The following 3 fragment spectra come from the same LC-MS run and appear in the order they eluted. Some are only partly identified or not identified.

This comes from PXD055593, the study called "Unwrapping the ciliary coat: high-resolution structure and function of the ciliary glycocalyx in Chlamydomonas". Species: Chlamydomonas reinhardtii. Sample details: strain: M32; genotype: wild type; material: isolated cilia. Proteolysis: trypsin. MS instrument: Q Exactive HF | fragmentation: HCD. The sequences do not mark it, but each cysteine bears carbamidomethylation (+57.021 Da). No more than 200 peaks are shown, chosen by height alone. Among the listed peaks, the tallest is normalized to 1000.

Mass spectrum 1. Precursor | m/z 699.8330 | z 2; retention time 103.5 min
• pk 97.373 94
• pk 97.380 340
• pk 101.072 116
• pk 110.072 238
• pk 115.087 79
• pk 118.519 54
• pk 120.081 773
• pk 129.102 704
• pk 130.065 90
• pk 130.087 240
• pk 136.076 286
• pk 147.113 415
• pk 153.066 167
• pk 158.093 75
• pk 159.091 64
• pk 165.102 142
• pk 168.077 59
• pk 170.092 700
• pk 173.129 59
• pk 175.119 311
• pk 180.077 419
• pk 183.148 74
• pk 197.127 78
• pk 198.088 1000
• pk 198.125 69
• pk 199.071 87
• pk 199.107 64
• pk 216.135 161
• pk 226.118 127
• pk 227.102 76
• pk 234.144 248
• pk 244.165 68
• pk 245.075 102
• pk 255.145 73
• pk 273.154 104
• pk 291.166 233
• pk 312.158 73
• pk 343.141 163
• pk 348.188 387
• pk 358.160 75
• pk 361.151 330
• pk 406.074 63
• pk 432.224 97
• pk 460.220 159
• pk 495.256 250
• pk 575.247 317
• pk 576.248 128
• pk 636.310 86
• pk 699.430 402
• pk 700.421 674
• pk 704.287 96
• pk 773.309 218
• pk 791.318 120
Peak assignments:
y1 +K 147.113
y2 +S 234.144
y3 +G 291.166
y4 +G 348.188
y5 +F 495.256
b2 +QS[-18.0106] 198.088
b3 +Y 361.151
b4 +V 460.220
b5 +D 575.247
b6 +E 704.287
b7 +S 791.318
y1-H2O 129.102
y1-NH3 130.087
y2-H2O 216.135
y3-H2O 273.154
b2-H2O 180.077
b3-H2O 343.141
b7-H2O 773.309
a1 101.072
a2 170.092
a4 432.224
internal DE 245.075
imm. F 120.081
imm. Y 136.076
b5+i 576.248
Best hit: QS[-18.0106]YVDESLFGGSK
Chance of being right: 75%
Other possibilities: something else (25%)
Measured neutral mass: 1397.651 Da

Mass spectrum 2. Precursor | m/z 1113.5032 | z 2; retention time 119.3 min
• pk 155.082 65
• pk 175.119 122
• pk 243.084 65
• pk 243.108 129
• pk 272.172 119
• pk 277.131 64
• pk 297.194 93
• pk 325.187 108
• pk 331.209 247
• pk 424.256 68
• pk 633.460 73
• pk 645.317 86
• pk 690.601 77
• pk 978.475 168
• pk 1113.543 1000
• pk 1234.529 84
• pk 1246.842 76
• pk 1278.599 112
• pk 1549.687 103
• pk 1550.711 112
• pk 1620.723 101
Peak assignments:
y1 +R 175.119
y3 +VG 331.209
y8 978.475
y11 +GQD 1278.599
y14 +AAE 1549.687
y15 +A 1620.723
b2 +NQ 243.108
Best hit: NQPEHAAAEGQDWFAQDVGR
Chance of being right: 90%
Other possibilities: none found
Error: +1.5 ppm; Matched intensity: 32%; Cleavages seen: 7 of 19; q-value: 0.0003; Measured neutral mass: 2224.992 Da

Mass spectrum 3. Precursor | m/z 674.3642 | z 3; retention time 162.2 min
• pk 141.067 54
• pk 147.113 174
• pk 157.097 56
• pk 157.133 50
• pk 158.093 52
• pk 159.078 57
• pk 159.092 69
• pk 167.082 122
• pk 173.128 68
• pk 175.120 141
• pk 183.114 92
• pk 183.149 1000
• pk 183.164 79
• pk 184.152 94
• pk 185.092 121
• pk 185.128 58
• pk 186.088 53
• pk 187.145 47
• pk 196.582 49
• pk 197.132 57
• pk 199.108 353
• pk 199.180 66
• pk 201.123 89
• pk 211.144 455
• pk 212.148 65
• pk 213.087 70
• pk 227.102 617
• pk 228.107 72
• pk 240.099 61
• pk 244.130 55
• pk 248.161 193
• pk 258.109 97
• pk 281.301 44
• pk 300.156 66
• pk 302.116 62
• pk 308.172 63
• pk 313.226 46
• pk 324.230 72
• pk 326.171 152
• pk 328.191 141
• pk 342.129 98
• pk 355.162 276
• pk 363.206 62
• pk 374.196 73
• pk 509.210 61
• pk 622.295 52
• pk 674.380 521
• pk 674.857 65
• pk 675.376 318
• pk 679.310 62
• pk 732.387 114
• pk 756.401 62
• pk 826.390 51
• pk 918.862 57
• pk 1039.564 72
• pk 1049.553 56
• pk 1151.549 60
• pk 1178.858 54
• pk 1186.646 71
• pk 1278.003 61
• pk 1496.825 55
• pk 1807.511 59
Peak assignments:
y1 +K 147.113
y2 +T 248.161
y7 732.387
y11 1186.646
y14^2 +PEV 756.401
b2 +PI 211.144
b3 +L 324.230
b10 1039.564
a2 183.149
internal LAD 300.156
internal GLH 308.172
internal PEV 326.171
internal DPE 342.129
a2+i 184.152
b2+i 212.148
Best hit: PILADPEVFGLHANADITK
Chance of being right: 85%
Other possibilities: something else (15%)
Error: +3.9 ppm; Matched intensity: 36%; Cleavages seen: 8 of 18; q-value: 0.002; Measured neutral mass: 2020.071 Da